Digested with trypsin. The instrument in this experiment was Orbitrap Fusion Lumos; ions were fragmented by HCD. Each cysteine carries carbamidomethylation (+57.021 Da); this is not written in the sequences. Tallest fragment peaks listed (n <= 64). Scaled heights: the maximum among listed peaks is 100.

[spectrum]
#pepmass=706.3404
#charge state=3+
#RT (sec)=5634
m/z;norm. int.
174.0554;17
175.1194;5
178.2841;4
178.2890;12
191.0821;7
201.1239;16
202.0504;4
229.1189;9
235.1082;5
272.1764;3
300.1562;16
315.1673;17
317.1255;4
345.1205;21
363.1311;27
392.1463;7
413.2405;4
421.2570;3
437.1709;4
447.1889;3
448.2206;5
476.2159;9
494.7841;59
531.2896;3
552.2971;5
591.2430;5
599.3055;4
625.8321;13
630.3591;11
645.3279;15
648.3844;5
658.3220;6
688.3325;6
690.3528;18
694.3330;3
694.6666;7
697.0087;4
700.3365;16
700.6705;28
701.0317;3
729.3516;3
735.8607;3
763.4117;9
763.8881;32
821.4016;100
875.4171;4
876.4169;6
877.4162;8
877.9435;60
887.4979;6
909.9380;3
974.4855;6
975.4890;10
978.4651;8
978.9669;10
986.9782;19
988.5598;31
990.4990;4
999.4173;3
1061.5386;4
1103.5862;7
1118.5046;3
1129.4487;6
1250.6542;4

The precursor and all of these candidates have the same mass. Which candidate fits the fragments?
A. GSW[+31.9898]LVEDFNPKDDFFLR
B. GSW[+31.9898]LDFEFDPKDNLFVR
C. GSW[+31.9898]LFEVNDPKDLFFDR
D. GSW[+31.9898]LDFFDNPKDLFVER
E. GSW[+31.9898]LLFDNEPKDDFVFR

GSW[+31.9898]LDFEFDPKDNLFVR, listed as B. Matched ions (b and y): 6 for A, 19 for B, 6 for C, 9 for D and 7 for E.

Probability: 90%
Interpreted peaks: y13++ 821.4016 | y14++ 877.9435 | y8++ 494.7841 | y12++ 763.8881 | y8 988.5598 | prec-NH3+++ 700.6705 | b3 363.1311 | b3-H2O 345.1205 | y15++ 986.9782 | y11++ 690.3528 | internal-LD-CO 201.1239 | prec-H2O+++ 700.3365 | y10++ 625.8321 | y15-NH3++ 13C 978.9669 | internal-LD 229.1189 | y6 763.4117 | b4 476.2159 | y15-NH3++ 978.4651 | y9 1103.5862 | internal-DFE 392.1463 | y15+++ 658.3220 | b9 1129.4487 | a4 448.2206 | y9++ 552.2971 | y1 175.1194 | b5 591.2430 | y5 648.3844 | y10 1250.6542 | internal-W[+31.9898]LD 447.1889 | y3 421.2570